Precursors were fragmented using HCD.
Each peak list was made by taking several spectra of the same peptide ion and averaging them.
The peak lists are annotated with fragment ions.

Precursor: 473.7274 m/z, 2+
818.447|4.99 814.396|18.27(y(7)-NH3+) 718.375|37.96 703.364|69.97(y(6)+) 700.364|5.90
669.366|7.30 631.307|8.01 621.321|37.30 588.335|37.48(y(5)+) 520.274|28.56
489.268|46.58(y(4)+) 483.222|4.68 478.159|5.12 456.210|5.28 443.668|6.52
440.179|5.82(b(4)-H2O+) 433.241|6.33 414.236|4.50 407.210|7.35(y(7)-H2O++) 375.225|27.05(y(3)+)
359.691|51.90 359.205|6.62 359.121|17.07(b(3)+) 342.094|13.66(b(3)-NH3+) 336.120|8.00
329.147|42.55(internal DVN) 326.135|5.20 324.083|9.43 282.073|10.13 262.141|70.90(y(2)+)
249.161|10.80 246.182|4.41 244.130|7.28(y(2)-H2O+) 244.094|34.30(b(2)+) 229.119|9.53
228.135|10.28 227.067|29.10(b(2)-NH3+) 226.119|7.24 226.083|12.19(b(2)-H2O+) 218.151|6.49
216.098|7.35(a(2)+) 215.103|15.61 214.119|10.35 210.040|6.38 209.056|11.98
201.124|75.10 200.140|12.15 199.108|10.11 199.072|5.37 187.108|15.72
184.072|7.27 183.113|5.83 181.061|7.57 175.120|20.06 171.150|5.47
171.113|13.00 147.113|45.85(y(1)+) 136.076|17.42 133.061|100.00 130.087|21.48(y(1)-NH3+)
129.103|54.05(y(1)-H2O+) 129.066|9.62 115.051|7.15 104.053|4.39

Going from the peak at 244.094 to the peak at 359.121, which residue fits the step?
The gap is 115.027, which matches aspartate (D), residue mass 115.027.

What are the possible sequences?
DQDVNIDK
Assignment confidence: 99%

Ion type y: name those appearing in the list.
y1, y2, y3, y4, y5 and y6.

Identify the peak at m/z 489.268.
The peak at m/z 489.268 belongs to y(4)+, i.e. the last 4 residues (NIDK), charge 1+.

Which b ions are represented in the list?
b2 and b3.